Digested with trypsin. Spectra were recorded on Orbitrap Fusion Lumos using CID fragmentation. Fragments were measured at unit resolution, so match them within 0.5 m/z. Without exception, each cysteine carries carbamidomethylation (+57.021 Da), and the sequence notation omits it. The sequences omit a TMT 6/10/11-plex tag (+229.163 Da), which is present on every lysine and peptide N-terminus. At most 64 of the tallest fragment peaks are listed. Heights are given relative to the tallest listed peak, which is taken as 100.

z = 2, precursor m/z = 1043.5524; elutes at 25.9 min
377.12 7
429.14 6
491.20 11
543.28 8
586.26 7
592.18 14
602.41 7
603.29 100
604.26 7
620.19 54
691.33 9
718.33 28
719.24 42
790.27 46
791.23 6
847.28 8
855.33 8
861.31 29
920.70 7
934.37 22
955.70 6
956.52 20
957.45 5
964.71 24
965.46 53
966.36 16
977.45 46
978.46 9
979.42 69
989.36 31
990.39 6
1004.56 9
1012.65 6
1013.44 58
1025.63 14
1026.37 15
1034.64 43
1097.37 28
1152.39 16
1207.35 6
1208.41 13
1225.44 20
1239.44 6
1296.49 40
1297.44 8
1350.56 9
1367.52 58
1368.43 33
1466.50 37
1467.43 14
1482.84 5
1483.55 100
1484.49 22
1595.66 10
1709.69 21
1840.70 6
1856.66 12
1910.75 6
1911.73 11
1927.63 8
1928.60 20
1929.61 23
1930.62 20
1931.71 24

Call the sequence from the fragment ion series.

With m/z 1043.5524 and charge 2+, the precursor has a neutral mass of 2085.090 Da.

We read the y series from the C-terminus, starting from water plus a proton (19.018):
y? 603.29: +584.27 = a gap that this step does not resolve
y? 718.33: +115.04 = D
y? 847.28: +128.95 = E
y? 934.37: +87.09 = S
y? 1097.37: +163.00 = Y
y? 1225.44: +128.07 = Q
y? 1296.49: +71.05 = A
y? 1367.52: +71.03 = A
y? 1466.50: +98.98 = V
y? 1595.66: +129.16 = E
y? 1709.69: +114.03 = N
From the last y ion up to MH+: 376.41 = F with the terminal +229.16

b ions, from the N-terminus, starting at a proton (1.007):
b1 377.12: +376.11 = F with the terminal +229.16
b2 491.20: +114.08 = N
b3 620.19: +128.99 = E
b4 719.24: +99.05 = V
b5 790.27: +71.03 = A
b6 861.31: +71.04 = A
b7 989.36: +128.05 = Q
b8 1152.39: +163.03 = Y
b9 1239.44: +87.05 = S
b11 1483.55: +244.11 = a mass that would fit D + E, or F + P, or L/I + M, or M(+15.99) + P
b12 1840.70: +357.15 = K(+229.16)
b13 1911.73: +71.03 = A
Step from the final b ion to the whole peptide (MH+ - H2O): 156.36 = R

The matching sequence is FNEVAAQYSEDKAR, which has a calculated mass of 2085.090 Da.

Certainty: near certain, 99%
Ions assigned: b(1) at 377.12, b(2) at 491.20, y(3)-NH3 at 586.26, a(3) at 592.18, y(3) at 603.29, y(3) isotope at 604.26, b(3) at 620.19, a(4) at 691.33, y(4) at 718.33, b(4) at 719.24, b(5) at 790.27, b(5) isotope at 791.23, y(5) at 847.28, y(13)++ at 855.33, b(6) at 861.31, y(6) at 934.37, b(13)++ at 956.52, b(7) at 989.36, b(7) isotope at 990.39, precursor-H2O++ at 1034.64, y(7) at 1097.37, b(8) at 1152.39, y(8)-H2O at 1207.35, y(8)-NH3 at 1208.41, y(8) at 1225.44, b(9) at 1239.44, y(9) at 1296.49, y(9) isotope at 1297.44, y(10)-NH3 or b(10)-H2O at 1350.56, y(10) at 1367.52, y(11) at 1466.50, y(11) isotope at 1467.43, b(11) at 1483.55, b(11) isotope at 1484.49, y(12) at 1595.66, y(13) at 1709.69, b(12) at 1840.70, b(13) at 1911.73